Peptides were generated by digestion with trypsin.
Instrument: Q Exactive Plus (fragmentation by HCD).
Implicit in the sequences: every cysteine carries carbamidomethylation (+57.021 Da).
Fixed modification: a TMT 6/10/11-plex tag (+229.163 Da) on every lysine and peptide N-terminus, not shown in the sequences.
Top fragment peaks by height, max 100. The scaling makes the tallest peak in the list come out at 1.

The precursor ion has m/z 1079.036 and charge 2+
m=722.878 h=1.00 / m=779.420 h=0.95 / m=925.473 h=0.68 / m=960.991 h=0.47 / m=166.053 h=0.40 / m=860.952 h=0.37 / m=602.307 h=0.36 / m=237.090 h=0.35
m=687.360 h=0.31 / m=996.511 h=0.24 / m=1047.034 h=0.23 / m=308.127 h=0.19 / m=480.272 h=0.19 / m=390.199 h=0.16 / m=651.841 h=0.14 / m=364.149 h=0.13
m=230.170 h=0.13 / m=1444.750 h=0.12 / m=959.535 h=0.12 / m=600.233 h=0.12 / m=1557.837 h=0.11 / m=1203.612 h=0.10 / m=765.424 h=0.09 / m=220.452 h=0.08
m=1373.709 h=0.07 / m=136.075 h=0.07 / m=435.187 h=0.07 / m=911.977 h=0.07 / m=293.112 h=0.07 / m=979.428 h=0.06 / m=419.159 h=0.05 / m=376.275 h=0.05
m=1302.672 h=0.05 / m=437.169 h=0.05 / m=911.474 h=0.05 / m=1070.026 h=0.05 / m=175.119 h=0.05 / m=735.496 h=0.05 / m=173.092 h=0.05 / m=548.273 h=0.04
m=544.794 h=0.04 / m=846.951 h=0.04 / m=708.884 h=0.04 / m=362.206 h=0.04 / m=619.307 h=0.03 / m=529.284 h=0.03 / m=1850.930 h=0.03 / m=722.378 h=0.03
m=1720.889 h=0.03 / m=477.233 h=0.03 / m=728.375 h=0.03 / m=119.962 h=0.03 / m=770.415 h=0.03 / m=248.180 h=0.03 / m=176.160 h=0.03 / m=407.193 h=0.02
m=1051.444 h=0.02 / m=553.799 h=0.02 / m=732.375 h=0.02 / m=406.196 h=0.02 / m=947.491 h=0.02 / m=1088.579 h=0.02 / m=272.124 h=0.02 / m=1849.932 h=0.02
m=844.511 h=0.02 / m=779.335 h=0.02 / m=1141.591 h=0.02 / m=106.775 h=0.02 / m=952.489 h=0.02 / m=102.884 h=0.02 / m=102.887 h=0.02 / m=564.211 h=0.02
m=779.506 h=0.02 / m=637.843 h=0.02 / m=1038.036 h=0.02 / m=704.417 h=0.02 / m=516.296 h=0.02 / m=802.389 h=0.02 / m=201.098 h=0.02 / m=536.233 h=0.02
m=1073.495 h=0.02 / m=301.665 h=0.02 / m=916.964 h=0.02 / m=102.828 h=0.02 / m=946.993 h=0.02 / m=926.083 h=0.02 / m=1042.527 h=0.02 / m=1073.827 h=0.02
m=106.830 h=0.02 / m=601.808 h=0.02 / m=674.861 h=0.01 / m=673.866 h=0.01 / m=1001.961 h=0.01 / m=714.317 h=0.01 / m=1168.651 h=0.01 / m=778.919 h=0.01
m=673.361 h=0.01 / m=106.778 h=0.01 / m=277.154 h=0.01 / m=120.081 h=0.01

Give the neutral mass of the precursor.
It is 2156.057 Da, since (m/z − 1.00728) × 2 gives that value.

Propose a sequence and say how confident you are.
{"CPKDEDVAAIYEAAM[+15.9949]": "firm, 99%"}

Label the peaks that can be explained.
immonium Y (136.08), y1 (166.05), y2-64 (173.09), cleaved tag (230.17), y2 (237.09), internal EAA (272.12), internal IY (277.15), internal YE (293.11), y3 (308.13), a1 (362.21), internal YEA (364.15), b1 (390.20), internal IYE (406.20), y4-18 (419.16), internal YEAA (435.19), y4 (437.17), internal AIYE (477.23), y5-64 (536.23), y5 (600.23), b7^2 (651.84), b8^2 (687.36), b9^2 (722.88), b10-18^2 (770.42), b10^2 (779.42), b3 (844.51), b11^2 (860.95), b12-17^2 (916.96), b12^2 (925.47), b4 (959.54), b13^2 (960.99), b14^2 (996.51), precursor-64^2 (1047.03), precursor-18^2 (1070.03), b5 (1088.58), b6 (1203.61), b7 (1302.67), b8 (1373.71), b9 (1444.75), b10 (1557.84), b11 (1720.89), b12 (1849.93), b12 M+1 (1850.93)

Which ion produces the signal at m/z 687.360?
What appears at m/z 687.360 is b8^2, namely the first 8 residues (CPKDEDVA), charge 2+.

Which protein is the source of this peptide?
Iron-containing alcohol dehydrogenase (DQK91_21595, A0A6P1Z9T4), residues 379 to 393.

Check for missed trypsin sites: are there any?
n = 1; after K3.

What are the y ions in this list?
y1, y2, y3, y4 and y5.